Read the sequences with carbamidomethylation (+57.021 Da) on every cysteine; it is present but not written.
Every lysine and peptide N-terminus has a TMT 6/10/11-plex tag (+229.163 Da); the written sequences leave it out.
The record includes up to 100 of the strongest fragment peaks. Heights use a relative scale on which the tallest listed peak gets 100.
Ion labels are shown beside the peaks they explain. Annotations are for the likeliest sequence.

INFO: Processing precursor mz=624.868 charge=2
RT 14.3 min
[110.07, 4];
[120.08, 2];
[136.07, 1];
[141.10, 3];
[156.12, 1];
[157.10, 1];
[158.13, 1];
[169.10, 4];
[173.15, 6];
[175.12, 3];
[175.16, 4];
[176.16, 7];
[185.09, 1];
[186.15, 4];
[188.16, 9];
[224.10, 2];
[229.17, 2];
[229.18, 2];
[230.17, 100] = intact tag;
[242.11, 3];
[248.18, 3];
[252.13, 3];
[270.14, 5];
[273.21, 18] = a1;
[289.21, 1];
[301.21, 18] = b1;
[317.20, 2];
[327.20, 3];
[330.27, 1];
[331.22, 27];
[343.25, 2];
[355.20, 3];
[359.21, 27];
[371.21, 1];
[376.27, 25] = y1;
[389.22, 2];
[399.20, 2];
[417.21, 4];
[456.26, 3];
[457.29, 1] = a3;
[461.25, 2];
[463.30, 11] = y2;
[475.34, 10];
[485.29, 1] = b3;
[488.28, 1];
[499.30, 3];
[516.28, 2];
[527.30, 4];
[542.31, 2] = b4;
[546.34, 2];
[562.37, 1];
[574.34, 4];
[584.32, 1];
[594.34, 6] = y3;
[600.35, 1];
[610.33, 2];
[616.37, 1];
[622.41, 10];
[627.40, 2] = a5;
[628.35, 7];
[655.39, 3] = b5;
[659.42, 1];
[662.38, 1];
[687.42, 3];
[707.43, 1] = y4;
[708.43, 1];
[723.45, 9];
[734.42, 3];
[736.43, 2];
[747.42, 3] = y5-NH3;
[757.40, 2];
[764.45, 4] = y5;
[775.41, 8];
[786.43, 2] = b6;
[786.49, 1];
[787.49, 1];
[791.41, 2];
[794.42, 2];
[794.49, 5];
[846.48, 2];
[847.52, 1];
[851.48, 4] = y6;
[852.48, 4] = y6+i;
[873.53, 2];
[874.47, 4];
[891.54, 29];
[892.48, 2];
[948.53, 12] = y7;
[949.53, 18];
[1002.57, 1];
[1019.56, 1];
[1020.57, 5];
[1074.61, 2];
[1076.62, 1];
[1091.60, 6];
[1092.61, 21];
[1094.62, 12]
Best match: APSGLMSK
P(correct): 0.99
Modified residues: only the fixed ones
Chemical formula: C49[13C]8H99N11[15N]2O15S
Intensity explained: 38%
Bonds covered: 7 of 7
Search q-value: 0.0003

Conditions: Cleaved with trypsin. The spectra were recorded with HCD fragmentation.